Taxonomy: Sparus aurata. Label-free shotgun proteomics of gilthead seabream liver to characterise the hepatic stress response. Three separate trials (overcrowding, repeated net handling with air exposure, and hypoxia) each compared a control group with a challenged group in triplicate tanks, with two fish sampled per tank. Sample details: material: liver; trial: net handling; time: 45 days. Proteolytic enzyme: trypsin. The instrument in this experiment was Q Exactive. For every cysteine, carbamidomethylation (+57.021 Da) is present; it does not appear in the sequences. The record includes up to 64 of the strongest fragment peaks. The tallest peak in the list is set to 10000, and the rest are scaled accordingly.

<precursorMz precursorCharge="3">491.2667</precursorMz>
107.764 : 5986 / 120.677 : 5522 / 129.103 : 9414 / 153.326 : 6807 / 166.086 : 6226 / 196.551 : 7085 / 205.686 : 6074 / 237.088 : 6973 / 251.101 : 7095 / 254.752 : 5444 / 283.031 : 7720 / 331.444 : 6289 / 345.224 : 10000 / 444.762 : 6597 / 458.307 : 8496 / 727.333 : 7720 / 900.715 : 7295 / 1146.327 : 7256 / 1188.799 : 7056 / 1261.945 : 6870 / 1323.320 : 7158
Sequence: RPGEEGTVTSLLGR
How sure: tentative
Other contenders: nothing close
Assigned peaks: y3+ (345.224), y4+ (458.307), b7+ (727.333)